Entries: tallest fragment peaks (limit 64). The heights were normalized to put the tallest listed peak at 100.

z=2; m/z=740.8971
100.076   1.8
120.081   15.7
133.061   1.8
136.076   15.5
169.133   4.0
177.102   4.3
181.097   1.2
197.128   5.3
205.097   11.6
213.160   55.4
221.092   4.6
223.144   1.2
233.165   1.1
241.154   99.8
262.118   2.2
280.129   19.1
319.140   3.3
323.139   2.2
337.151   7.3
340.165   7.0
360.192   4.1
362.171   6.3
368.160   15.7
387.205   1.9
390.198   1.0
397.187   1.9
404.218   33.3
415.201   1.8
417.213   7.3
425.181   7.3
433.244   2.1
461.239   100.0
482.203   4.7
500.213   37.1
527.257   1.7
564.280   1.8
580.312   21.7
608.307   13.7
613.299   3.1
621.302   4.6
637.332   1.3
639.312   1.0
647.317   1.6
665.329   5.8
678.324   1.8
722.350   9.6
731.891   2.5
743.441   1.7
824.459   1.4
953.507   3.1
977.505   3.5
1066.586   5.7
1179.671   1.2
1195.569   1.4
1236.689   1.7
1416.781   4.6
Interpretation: M(ox)PGIIEALIHNEK
Reliability: probable, 90%
PTMs: oxidation on M1
Mass error: +2.8 ppm
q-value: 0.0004
Neutral mass: 1479.780 Da
Ion assignments:
m/z 404.218: y7-17^2
m/z 1066.586: y9
m/z 953.507: y8
m/z 731.891: precursor-18^2
m/z 397.187: b4-18
m/z 387.205: a4
m/z 415.201: b4
m/z 1236.689: y11
m/z 527.257: y4
m/z 824.459: y7
m/z 1179.671: y10
m/z 181.097: b2-64
m/z 390.198: y3
m/z 639.312: b6-18

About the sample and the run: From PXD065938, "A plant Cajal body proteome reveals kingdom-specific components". Sample organism: Nicotiana benthamiana. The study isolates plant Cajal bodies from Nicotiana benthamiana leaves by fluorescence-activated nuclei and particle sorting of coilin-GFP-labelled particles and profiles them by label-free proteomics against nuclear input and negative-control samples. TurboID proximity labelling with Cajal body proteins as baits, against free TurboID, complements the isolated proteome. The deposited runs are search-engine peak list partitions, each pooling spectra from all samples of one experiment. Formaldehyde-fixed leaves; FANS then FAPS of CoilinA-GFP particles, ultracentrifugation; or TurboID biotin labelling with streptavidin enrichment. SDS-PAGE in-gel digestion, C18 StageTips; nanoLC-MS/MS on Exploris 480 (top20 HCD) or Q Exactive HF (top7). Experimental condition: material: leaf nuclear fractions and isolated Cajal bodies; extract: fluorescence-activated sorted nuclei and particles, crosslink reversed; method: label-free, Orbitrap Exploris 480, top20 HCD; pooled peak list. Digestion was done with trypsin. Fragment m/z values are singly charged equivalents where a charge could be assigned, and as recorded otherwise.